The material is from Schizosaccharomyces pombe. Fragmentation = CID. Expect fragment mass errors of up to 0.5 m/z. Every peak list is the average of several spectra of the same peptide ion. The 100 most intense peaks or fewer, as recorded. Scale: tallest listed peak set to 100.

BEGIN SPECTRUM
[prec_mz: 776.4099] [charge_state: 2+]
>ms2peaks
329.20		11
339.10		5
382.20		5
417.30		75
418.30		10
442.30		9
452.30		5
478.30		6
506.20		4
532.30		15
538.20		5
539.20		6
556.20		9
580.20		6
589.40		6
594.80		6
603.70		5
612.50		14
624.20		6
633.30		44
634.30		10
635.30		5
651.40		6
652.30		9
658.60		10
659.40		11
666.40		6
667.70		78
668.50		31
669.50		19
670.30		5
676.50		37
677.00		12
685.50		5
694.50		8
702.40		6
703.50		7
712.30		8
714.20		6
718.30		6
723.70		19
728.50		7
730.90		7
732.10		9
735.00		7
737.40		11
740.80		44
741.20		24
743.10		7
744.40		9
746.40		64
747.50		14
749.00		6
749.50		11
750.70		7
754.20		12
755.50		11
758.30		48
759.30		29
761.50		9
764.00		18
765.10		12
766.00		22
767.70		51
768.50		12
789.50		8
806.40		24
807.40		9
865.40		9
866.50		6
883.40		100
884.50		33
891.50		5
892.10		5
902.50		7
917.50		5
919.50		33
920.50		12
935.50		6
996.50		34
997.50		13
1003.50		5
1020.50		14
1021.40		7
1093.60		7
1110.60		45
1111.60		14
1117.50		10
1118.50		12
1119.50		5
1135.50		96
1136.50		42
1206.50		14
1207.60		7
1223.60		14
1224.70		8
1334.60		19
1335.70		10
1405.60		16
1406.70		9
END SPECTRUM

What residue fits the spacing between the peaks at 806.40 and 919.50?
Spacing 113.10 -> leucine or isoleucine (L/I), residue mass 113.08.

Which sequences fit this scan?
#1 AEQLNLHLTDAQAK, probability 0.99

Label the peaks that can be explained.
mz,ion
417.30,y4
532.30,y5
633.30,y6
746.40,y7
883.40,y8
996.50,y9
1110.60,y10
1223.60,y11
612.50,y11++
676.50,y12++
740.80,y13++
556.20,b5
806.40,b7
919.50,b8
1020.50,b9
1135.50,b10
1206.50,b11
1334.60,b12
1405.60,b13
728.50,y7-H2O
865.40,y8-H2O
1093.60,y10-NH3
538.20,b5-H2O
539.20,b5-NH3
651.40,b6-H2O
652.30,b6-NH3
902.50,b8-NH3
1003.50,b9-NH3
1117.50,b10-H2O
1118.50,b10-NH3
891.50,a8
329.20,b3 or y3-NH3
442.30,b4 or y8++
767.70,p-H2O++
418.30,y4 isotope
634.30,y6 isotope
747.50,y7 isotope
807.40,b7 isotope
884.50,y8 isotope
920.50,b8 isotope
997.50,y9 isotope
1021.40,b9 isotope
1111.60,y10 isotope
1119.50,b10-NH3 isotope
1136.50,b10 isotope
1207.60,b11 isotope
1224.70,y11 isotope
1335.70,b12 isotope
1406.70,b13 isotope

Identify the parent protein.
Homocitrate synthase, mitochondrial (lys4, Q9Y823), residues 362 to 375.

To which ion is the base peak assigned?
m/z 883.40 represents y8, namely the last 8 residues (HLTDAQAK), charge 1+.

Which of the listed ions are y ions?
y4, y5, y6, y7, y8, y9, y10, y11, y12 and y13.

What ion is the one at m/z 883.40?
That peak, m/z 883.40, is y8: the last 8 residues (HLTDAQAK), charge 1+.